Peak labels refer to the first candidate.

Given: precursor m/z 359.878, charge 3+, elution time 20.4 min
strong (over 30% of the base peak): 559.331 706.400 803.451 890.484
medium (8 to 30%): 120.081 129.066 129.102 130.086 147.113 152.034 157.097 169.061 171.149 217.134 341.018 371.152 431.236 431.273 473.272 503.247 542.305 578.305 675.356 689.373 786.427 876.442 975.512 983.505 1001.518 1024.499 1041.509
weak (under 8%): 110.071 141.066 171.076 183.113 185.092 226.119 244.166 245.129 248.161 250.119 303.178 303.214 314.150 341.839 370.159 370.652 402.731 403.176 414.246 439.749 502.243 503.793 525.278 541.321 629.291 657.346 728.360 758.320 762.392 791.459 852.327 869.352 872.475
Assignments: 803.451 is b7, 559.331 is y4, 120.081 is Imm-F, 129.102 is y1-H2O, 542.305 is y4-NH3, 431.273 is y3, 786.427 is b7-NH3, 130.086 is y1-NH3, 147.113 is y1, 503.793 is y8²⁺, 541.321 is y4-H2O, 414.246 is y3-NH3
Plausible peptides:
#1 AAFTKQRQK (99%)
Monoisotopic mass: 1076.6091 Da; Matched intensity: 34%; Bond coverage: 5 of 8; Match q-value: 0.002; Protein match: Calmodulin-regulated spectrin-associated protein 2 (CAMSAP2, Q08AD1); Protein's organism: Homo sapiens; Measured neutral mass: 1076.612 Da; Residues whose order the peaks leave open: A2-K5

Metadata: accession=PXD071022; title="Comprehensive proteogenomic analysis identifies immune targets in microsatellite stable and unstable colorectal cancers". The sample was taken from Homo sapiens. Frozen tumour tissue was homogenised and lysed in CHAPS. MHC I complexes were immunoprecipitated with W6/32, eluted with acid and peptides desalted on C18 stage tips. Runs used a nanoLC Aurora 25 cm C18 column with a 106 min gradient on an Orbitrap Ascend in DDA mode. Sample details: material: primary tumor tissue (colon); clinical group: colorectal adenocarcinoma; extract: HLA class I peptides (W6/32 immunoprecipitation). No protease digestion was performed before the peptides were measured. The instrument used was Orbitrap Ascend.